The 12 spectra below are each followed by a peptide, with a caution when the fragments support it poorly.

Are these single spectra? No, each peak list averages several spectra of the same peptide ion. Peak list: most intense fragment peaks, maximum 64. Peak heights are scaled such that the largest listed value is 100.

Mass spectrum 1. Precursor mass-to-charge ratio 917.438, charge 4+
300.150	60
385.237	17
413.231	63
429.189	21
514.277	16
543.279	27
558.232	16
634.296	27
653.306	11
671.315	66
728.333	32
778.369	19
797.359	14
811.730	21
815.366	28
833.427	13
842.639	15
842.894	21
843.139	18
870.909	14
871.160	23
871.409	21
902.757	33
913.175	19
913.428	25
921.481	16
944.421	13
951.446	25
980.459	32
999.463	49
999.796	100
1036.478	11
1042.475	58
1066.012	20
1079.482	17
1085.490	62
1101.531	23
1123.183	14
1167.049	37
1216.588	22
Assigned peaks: b3 = 300.150, a4 = 385.237, b4 = 413.231, internal LEEG = 429.189, y6 = 634.296, b6-H2O = 653.306, b6 = 671.315, b7 = 728.333, y22 3+ = 778.369, b8-H2O = 797.359, b8 = 815.366, y8 = 833.427, y32 4+ = 842.639, y32 4+ isotope = 842.894, y32 4+ 2nd isotope = 843.139, y33 4+ = 870.909, y33 4+ isotope = 871.160, y33 4+ 2nd isotope = 871.409, precursor-NH3 4+ = 913.175, precursor-NH3 4+ isotope = 913.428, y18 2+ = 921.481, b9-H2O = 944.421, y27 3+ = 951.446, y28 3+ = 980.459, y29 3+ = 999.463, y29 3+ isotope = 999.796, y30 3+ = 1042.475, y20 2+ = 1066.012, y31 3+ = 1085.490, y21 2+ = 1101.531, y32 3+ = 1123.183, y22 2+ = 1167.049, y23 2+ = 1216.588
Peptide call: ADLLEEGSFDSAVMAC[Carbamidomethyl]EGVFHTASPVLAKPDSTSK [90%]
Calculated mass: 3665.7229 Da
Stretches of unproven order: A1-D2, F9-A12, C16-E17, G18-L27, A28-K29, P30-K35

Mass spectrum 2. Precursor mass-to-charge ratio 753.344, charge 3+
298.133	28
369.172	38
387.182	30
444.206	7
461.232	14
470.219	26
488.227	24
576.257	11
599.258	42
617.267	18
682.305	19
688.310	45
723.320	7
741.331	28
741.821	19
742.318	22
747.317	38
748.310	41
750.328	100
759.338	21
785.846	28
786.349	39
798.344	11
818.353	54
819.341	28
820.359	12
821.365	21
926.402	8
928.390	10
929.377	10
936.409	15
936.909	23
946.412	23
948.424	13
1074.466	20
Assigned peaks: b3-H2O = 298.133, b4-H2O = 369.172, b4 = 387.182, y4-NH3 = 444.206, y4 = 461.232, b5-H2O = 470.219, b5 = 488.227, y5 = 576.257, b6-H2O = 599.258, b6 = 617.267, internal PAQEQQ = 682.305, b7 = 688.310, b8-H2O = 741.331, y14-NH3 2+ = 741.821, y14-NH3 2+ isotope = 742.318, y7 = 747.317, y14 2+ = 750.328, b8 = 759.338, y15 2+ = 785.846, y15 2+ isotope = 786.349, y8 = 818.353, y16 2+ = 821.365, y9-H2O = 928.390, y9-NH3 = 929.377, y18 2+ = 936.409, y18 2+ isotope = 936.909, y9 = 946.412, y10 = 1074.466
Peptide call: [Acetyl]-ATTATEAAPAQEQQANGN[Deamidated]GEQK [90%]; alternatively [Acetyl]-ATTATEAAPAQEQQAN[Deamidated]GNGEQK [10%]
Localization is not certain.
Calculated mass: 2257.0095 Da
Taxon: Zea mays
Stretches of unproven order: A1-A4, P9-E12, N16-G17, G19-K22

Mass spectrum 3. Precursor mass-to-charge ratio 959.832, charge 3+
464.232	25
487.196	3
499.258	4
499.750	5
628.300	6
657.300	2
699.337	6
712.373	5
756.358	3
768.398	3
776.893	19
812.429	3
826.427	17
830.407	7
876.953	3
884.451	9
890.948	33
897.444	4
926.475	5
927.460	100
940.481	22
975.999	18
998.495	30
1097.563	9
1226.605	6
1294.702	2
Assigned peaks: y8 2+ = 464.232, internal EEVE = 487.196, b5 = 499.258, y9 2+ = 499.750, b6 = 628.300, b7 = 699.337, b14 2+ = 712.373, b8 = 756.358, b15 2+ = 776.893, b16 2+ = 826.427, y7 = 830.407, b9 = 884.451, b17 2+ = 890.948, y8 = 927.460, b18 2+ = 940.481, b19 2+ = 975.999, y9 = 998.495, y10 = 1097.563, y11 = 1226.605, b13 = 1294.702
Peptide call: AAVAWEAGKPLSIEEVEVAPPQAMEVR [99%]
Calculated mass: 2876.4742 Da
Taxon: Zea mays
Stretches of unproven order: A1-W5, P10-I13, P21-R27

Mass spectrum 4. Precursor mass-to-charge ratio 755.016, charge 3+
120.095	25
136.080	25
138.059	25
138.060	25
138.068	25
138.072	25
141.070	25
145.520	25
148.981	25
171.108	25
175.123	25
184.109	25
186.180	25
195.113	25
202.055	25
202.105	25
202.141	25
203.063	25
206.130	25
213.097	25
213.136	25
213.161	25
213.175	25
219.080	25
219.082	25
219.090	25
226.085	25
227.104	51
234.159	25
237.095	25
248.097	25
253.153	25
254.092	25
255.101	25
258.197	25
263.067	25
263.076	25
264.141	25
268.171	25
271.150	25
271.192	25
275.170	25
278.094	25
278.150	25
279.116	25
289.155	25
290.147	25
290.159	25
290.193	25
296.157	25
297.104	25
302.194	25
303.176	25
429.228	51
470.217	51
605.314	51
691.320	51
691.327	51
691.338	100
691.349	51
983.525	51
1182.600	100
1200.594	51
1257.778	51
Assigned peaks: y1 = 175.123, y3 2+ = 195.113, b2 = 219.080, y2 = 290.147, y7 = 691.338, y12-H2O = 1182.600, y12 = 1200.594
Peptide call: AM[Oxidation]PSGGLNM[Oxidation]DGPPTTLSGTGVDR [90%]
Calculated mass: 2262.0256 Da
Stretches of unproven order: A1-M2, P3-G11, P12-L16, S17-G20

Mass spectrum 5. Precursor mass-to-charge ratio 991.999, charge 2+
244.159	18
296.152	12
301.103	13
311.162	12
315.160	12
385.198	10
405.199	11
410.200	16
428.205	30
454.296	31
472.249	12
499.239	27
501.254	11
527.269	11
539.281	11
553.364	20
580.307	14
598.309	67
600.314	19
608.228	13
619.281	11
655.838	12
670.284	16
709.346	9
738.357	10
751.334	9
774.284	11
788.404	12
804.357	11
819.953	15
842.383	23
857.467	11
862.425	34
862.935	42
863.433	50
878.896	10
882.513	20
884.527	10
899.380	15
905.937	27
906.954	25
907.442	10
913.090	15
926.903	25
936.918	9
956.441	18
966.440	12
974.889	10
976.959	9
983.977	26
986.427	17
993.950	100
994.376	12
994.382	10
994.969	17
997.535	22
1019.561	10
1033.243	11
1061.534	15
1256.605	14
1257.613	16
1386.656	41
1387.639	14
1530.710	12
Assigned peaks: y2 = 244.159, b5-H2O = 410.200, b5 = 428.205, y4 = 454.296, b6 = 499.239, y5 = 553.364, b7-H2O = 580.307, b7 = 598.309, b8-H2O = 709.346, b9 = 842.383, y17 2+ = 862.425, y17 2+ isotope = 862.935, y17 2+ 2nd isotope = 863.433, y8 = 882.513, b10 = 899.380, y18 2+ = 905.937, y19 2+ = 956.441, b11 = 986.427, y9 = 997.535, y12 = 1256.605, y12 isotope = 1257.613
Peptide call: ATSPAAVEDGSN[Deamidated]TDIVPIPK [99%]
Calculated mass: 1981.9844 Da
Stretches of unproven order: P4-A5, T13-I15, P17-I18, P19-K20

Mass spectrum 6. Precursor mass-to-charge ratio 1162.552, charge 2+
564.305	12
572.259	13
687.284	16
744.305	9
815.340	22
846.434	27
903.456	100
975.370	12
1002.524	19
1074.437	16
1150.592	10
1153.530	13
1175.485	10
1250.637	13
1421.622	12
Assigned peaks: y5 = 564.305, b6 = 572.259, b7 = 687.284, b8 = 744.305, b9 = 815.340, y9 = 846.434, y10 = 903.456, b10 = 975.370, y11 = 1002.524, b11 = 1074.437, precursor-H2O 2+ = 1153.530, b12 = 1175.485, y13 = 1250.637, b14 = 1421.622
Peptide call: AAAQTEDGAC[Carbamidomethyl]VTFVGPGGAGNFVK [90%]
Calculated mass: 2323.0903 Da
Stretches of unproven order: A1-E6, P16-A19, G20-K24

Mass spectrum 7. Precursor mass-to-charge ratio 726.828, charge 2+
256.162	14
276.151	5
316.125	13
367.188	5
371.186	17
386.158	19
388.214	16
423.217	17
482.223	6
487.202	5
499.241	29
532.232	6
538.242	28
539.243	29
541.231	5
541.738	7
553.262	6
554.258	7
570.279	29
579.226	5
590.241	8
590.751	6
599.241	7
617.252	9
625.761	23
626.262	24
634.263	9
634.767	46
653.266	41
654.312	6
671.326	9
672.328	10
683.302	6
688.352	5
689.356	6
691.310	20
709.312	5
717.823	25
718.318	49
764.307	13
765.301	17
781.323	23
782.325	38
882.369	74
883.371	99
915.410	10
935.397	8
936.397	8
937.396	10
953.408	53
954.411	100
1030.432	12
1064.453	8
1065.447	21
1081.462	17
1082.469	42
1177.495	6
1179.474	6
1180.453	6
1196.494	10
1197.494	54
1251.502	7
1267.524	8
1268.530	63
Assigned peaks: b3 = 256.162, y2 = 276.151, b4 = 371.186, y3 = 423.217, b5-NH3 = 482.223, b5 = 499.241, y4 = 538.242, y9 2+ = 541.738, b6-NH3 = 553.262, b6 = 570.279, y10-H2O 2+ = 590.241, y10-NH3 2+ = 590.751, y10 2+ = 599.241, y11-H2O 2+ = 625.761, y11-NH3 2+ = 626.262, y11 2+ = 634.767, y5 = 653.266, b7-NH3 = 654.312, b7 = 671.326, y12 2+ = 691.310, precursor-H2O 2+ = 717.823, precursor-NH3 2+ = 718.318, y6-H2O = 764.307, y6-NH3 = 765.301, y6 = 782.325, y7 = 883.371, b9 = 915.410, y8-H2O = 936.397, y8-NH3 = 937.396, y8 = 954.411, b10 = 1030.432, y9-H2O = 1064.453, y9-NH3 = 1065.447, y9 = 1082.469, b11 = 1177.495, y10-H2O = 1179.474, y10-NH3 = 1180.453, y10 = 1197.494, y11-NH3 = 1251.502, y11 = 1268.530
Peptide call: ALADQATQ[Deamidated]DN[Deamidated]FEK [99%]
Calculated mass: 1451.6416 Da
Taxon: Zea mays
Stretches of unproven order: E12-K13

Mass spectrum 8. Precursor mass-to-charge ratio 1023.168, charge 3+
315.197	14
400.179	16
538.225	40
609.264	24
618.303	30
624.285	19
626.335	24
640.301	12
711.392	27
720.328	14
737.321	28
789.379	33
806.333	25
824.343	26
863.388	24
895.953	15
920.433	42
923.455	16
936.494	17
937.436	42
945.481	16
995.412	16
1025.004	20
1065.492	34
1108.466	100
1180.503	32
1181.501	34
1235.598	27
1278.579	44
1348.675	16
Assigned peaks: y3 = 315.197, internal GIND = 400.179, b5 = 538.225, b6 = 609.264, b7 = 737.321, b8-H2O = 806.333, b8 = 824.343, y8 = 863.388, b9 = 937.436, b10 = 1065.492, y11 = 1108.466, b12 = 1235.598, y13 = 1278.579, b13 = 1348.675
Peptide call: ATM[Oxidation]FAAQSIQLGINDIVVAGGMESMSNAPK [90%]
Calculated mass: 3066.4824 Da
Stretches of unproven order: A1-A5, L11-G12, N14-V17, V18-A19, G20-M22, E23-N27, A28-K30

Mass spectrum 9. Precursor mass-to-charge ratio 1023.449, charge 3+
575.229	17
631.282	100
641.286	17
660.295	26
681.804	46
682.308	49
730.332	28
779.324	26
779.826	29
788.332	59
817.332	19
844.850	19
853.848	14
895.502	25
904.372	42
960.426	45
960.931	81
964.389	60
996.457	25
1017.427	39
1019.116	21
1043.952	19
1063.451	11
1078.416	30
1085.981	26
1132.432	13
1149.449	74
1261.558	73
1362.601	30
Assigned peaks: y10 2+ = 631.282, y11 2+ = 681.804, y11 2+ isotope = 682.308, y6 = 817.332, y16 2+ = 960.426, y16 2+ isotope = 960.931, y7 = 964.389, precursor-H2O 3+ = 1017.427, y8 = 1063.451, b11 = 1078.416, b12-NH3 = 1132.432, b12 = 1149.449, y10 = 1261.558, y11 = 1362.601
Peptide call: ANC[Carbamidomethyl]PM[Oxidation]SGGSSLAPLDTMTPTVFDNDYYK [90%]
Calculated mass: 3067.3249 Da
Stretches of unproven order: A1-L11, P13-M17, P19-T20, D23-K28

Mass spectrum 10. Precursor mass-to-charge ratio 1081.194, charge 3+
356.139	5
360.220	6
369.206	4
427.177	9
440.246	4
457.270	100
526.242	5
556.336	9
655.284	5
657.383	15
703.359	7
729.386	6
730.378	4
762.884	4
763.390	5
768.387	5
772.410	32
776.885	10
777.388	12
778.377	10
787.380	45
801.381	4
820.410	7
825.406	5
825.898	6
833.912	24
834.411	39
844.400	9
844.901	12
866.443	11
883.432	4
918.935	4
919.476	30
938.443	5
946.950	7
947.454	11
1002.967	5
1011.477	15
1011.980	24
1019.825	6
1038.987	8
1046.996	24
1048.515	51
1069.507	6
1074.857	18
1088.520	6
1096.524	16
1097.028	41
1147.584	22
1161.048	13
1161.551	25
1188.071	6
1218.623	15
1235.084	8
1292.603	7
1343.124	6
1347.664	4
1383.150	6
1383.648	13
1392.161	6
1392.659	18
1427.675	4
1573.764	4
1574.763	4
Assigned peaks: internal PEE = 356.139, y3 = 360.220, b4-H2O = 369.206, internal PEEA = 427.177, y4-NH3 = 440.246, y4 = 457.270, internal PEEAV = 526.242, y5 = 556.336, internal PEEAVE = 655.284, y6 = 657.383, b7 = 729.386, b7 isotope = 730.378, b14-H2O 2+ = 768.387, y7 = 772.410, b14 2+ = 777.388, y14-H2O 2+ = 778.377, y14 2+ = 787.380, b15-H2O 2+ = 825.898, y15 2+ = 844.901, b8 = 866.443, b16 2+ = 883.432, y8 = 919.476, b19-H2O 2+ = 1038.987, y9 = 1048.515, b20-H2O 2+ = 1088.520, y19 2+ = 1096.524, y19 2+ isotope = 1097.028, y10 = 1147.584, y11 = 1218.623, y12 = 1347.664, y14 = 1573.764, y14 isotope = 1574.763
Peptide call: AITTGWVHPSIN[Deamidated]QFN[Deamidated]PEEAVEFDTVPNVK [70%]; alternatively AITTGWVHPSINQ[Deamidated]FN[Deamidated]PEEAVEFDTVPNVK [25%]; alternatively AITTGWVHPSIN[Deamidated]Q[Deamidated]FNPEEAVEFDTVPNVK [5%]
Localization is not certain.

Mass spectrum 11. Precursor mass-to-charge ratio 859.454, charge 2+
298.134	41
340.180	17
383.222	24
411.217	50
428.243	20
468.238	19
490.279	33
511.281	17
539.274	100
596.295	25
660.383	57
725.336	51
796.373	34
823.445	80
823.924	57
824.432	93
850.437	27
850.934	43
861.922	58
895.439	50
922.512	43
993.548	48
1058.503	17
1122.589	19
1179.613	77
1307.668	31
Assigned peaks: b3 = 298.134, internal PEL = 340.180, a4 = 383.222, b4 = 411.217, internal PELQ = 468.238, y4 = 490.279, a5 = 511.281, b5 = 539.274, b6 = 596.295, y6 = 660.383, b7 = 725.336, b8 = 796.373, y7 = 823.445, y15 2+ = 823.924, y15 2+ isotope = 824.432, precursor-H2O 2+ = 850.437, precursor-NH3 2+ = 850.934, b9 = 895.439, y8 = 922.512, y9 = 993.548, b10 = 1058.503, y10 = 1122.589, y11 = 1179.613, y12 = 1307.668
Peptide call: APELQGEAVYGLTELK [99%]
Calculated mass: 1716.8934 Da
Stretches of unproven order: P2-E3, G11-L12, T13-K16

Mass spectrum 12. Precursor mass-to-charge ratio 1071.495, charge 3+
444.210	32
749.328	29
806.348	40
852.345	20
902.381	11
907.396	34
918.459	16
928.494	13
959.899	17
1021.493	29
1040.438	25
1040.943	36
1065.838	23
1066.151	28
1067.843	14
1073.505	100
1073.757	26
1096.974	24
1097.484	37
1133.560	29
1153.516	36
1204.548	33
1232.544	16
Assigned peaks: y7 = 749.328, y8 = 806.348, b15 2+ = 852.345, y9 = 907.396, b18 2+ = 1040.438, b18 2+ isotope = 1040.943, b19 2+ = 1096.974, b19 2+ isotope = 1097.484, y11 = 1133.560, b20 2+ = 1153.516, b22 2+ = 1232.544
Peptide call: AHSGDVHC[Carbamidomethyl]VDWNPLDVNYILTGSADN[Deamidated]SVR [60%]; alternatively none of these [40%]

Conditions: The sample was sourced from Zea mays. Precursor fragmentation: CID.